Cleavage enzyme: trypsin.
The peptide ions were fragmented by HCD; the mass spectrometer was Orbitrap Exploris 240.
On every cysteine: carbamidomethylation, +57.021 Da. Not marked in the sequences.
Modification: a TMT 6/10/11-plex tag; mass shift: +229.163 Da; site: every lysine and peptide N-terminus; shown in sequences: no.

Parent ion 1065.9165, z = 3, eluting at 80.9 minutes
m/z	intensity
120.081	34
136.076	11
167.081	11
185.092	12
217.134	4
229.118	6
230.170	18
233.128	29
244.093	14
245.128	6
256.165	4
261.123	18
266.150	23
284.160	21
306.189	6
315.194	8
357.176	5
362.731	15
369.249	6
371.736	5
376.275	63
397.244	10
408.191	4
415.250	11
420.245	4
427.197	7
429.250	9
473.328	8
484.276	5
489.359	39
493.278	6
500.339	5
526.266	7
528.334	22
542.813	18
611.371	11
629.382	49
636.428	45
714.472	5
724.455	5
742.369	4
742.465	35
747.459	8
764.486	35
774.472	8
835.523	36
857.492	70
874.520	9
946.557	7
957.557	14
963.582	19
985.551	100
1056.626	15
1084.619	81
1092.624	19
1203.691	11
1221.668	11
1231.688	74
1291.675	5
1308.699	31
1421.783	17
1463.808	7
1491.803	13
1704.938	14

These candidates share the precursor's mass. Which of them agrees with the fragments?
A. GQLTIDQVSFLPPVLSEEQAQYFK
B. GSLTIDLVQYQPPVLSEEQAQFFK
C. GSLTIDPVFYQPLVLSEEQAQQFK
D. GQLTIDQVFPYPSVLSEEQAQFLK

(D)

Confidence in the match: confident
Ion assignments: 985.551: b7, 1084.619: b8, 1231.688: b9, 857.492: b6, 376.275: y1, 629.382: b4, 636.428: y3, 489.359: y2, 835.523: y5, 764.486: y4, 742.465: b5, 120.081: F immonium, 1308.699: y9, 233.128: internal-PY-CO, 266.150: internal-PSV-H2O, 528.334: b3, 284.160: internal-PSV, 963.582: y6, 1092.624: y7, 230.170: whole tag, 261.123: internal-PY, 1421.783: y10, 1056.626: a8, 1704.938: y13, 244.093: internal-DQ, 957.557: a7, 1491.803: b11, 185.092: internal-PS, 1203.691: a9, 1221.668: y8, 167.081: internal-PS-H2O, 415.250: b2, 611.371: b4-H2O, 136.076: Y immonium, 397.244: internal-PSVL, 747.459: y4-NH3, 946.557: y6-NH3, 1463.808: a11, 245.128: internal-FP, 229.118: internal-ID, 500.339: a3, 357.176: internal-IDQ, 484.276: internal-PSVLS, 724.455: b5-H2O, 714.472: a5, 1291.675: y9-NH3, 408.191: internal-FPY, 217.134: internal-FP-CO